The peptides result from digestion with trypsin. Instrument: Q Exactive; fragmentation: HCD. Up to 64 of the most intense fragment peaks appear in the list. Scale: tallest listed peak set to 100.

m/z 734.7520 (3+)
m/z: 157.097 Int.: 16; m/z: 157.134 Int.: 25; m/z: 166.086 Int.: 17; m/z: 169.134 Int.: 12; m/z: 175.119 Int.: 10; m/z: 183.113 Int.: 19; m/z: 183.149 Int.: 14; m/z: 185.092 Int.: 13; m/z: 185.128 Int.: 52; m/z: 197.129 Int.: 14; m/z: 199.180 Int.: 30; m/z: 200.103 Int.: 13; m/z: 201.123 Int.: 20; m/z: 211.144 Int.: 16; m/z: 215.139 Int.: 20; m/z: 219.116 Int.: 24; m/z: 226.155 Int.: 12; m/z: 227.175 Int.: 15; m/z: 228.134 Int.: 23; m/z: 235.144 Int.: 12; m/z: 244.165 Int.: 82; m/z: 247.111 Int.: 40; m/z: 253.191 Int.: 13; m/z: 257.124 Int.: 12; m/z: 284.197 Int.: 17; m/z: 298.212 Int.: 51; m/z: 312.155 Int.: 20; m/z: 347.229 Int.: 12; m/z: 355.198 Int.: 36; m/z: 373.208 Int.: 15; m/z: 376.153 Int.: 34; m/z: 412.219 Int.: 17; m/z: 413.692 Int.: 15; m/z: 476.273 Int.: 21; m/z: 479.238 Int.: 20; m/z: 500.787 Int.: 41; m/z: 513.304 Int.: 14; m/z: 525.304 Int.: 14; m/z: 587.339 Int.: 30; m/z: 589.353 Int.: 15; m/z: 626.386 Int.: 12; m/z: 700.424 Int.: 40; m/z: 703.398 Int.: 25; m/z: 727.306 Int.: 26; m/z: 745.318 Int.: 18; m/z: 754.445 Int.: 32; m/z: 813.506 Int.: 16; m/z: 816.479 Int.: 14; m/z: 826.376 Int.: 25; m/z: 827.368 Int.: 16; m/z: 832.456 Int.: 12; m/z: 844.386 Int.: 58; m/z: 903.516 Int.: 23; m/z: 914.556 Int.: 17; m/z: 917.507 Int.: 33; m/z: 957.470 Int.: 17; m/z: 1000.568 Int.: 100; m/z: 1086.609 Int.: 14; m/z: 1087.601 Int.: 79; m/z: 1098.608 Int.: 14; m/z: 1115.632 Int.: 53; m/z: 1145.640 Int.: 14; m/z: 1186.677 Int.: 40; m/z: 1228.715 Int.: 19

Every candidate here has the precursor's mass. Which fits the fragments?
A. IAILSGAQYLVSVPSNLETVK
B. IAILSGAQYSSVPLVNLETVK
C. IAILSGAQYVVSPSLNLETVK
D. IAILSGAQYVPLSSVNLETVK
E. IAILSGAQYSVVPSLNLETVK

C, IAILSGAQYVVSPSLNLETVK. Matched b and y ions by option: 9 for A, 9 for B, 15 for C, 10 for D and 13 for E.

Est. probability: 99%
Fragment assignments: 1000.568 (y9) | 1087.601 (y10) | 185.128 (b2) | 298.212 (b3) | 500.787 (y9++) | 1186.677 (y11) | 917.507 (b9) | 754.445 (b8) | 703.398 (y6) | 157.134 (a2) | 903.516 (y8) | 476.273 (y4) | 412.219 (int(PSLN)) | 589.353 (y5) | 525.304 (int(PSLNL)) | 816.479 (y7) | 1098.608 (b11-NH3) | 626.386 (b7) | 257.124 (int(GAQ)) | 347.229 (y3)